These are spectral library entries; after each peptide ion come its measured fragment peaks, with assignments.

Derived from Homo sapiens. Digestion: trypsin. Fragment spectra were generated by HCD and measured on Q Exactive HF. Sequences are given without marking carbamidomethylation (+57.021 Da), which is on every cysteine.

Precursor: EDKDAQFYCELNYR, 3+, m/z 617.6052
120.081 = 63.3 immonium F, 129.102 = 9.9, 130.086 = 4.5, 133.044 = 9.5 immonium C(cam), 136.076 = 100.0 immonium Y
136.088 = 5.4, 175.120 = 13.5 y1, 181.097 = 9.2, 210.024 = 7.1, 231.114 = 4.7
237.124 = 7.1, 248.160 = 5.7, 262.087 = 4.8 int. CE-CO, 265.119 = 6.8, 283.144 = 8.8
290.080 = 8.2 int. CE, 321.157 = 5.8 y2-NH3, 324.099 = 4.4 int. YC, 338.183 = 10.3 y2, 355.163 = 5.8 b3-H2O
418.689 = 5.4 y6-H2O++, 435.196 = 8.6 y3-NH3, 438.217 = 4.6, 452.225 = 16.1 y3, 453.153 = 4.2
470.190 = 8.7 b4-H2O, 541.228 = 11.2 b5-H2O, 551.292 = 14.8, 558.253 = 7.9, 565.309 = 40.9 y4
590.291 = 4.2, 652.261 = 6.3, 669.278 = 9.6 b6-H2O, 670.272 = 5.4 b6-NH3, 677.342 = 4.7
687.296 = 14.0 b6, 694.351 = 47.7 y5, 763.102 = 3.8, 778.922 = 7.8, 781.371 = 12.8
799.323 = 5.6, 804.391 = 7.6, 816.354 = 9.5 b7-H2O, 834.358 = 6.3 b7, 837.363 = 4.5 y6-NH3
854.384 = 85.7 y6, 881.436 = 4.4, 941.484 = 7.1, 969.473 = 5.6, 1017.447 = 24.2 y7
How sure: 99%

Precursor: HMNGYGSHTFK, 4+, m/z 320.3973
120.081 = 6.6 immonium F, 127.050 = 1.6 int. GS-H2O, 129.102 = 19.7 y1-H2O, 130.086 = 15.0 y1-NH3, 136.063 = 1.7
136.067 = 1.8, 136.076 = 100.0 immonium Y, 137.035 = 3.0, 138.067 = 2.5, 145.061 = 2.4 int. GS
147.113 = 13.2 y1, 148.087 = 3.1, 149.023 = 7.7, 166.061 = 2.1, 175.119 = 4.4
193.111 = 17.1, 195.087 = 2.2, 198.079 = 2.2, 221.103 = 3.5 int. HT-H2O, 221.129 = 6.4 int. TF-CO
225.098 = 7.0 int. SH, 234.098 = 2.9, 236.114 = 2.1, 239.114 = 8.3 int. HT, 241.111 = 4.8 a2
246.099 = 7.2, 249.124 = 2.6 int. TF, 257.642 = 4.1 y4-H2O++, 264.109 = 9.8 int. GSH-H2O, 266.647 = 15.5 y4++
268.123 = 7.2, 269.106 = 21.2 b2, 279.610 = 22.0, 282.120 = 6.1 int. GSH, 286.132 = 2.0 y10++++
290.113 = 2.4, 294.182 = 5.4 y2, 301.157 = 5.1 y5-H2O++, 306.150 = 2.7, 308.135 = 2.0 int. SHT-H2O
310.163 = 7.1 y5++, 324.147 = 2.7, 326.146 = 1.8 int. SHT, 329.668 = 7.1 y6-H2O++, 335.145 = 6.7
338.674 = 19.4 y6++, 365.140 = 14.6 b3-H2O, 377.140 = 2.0, 383.163 = 6.9, 386.183 = 2.8 int. HTF
395.149 = 7.0, 395.229 = 10.1 y3, 422.159 = 4.4 b4-H2O, 423.143 = 10.8 b4-NH3, 424.154 = 2.0
440.170 = 10.8 b4, 484.232 = 2.3, 512.224 = 5.3, 514.275 = 3.9 y4-H2O, 530.233 = 2.5
532.286 = 4.9 y4, 539.239 = 4.0, 558.213 = 1.8, 676.338 = 4.9 y6
How sure: 99%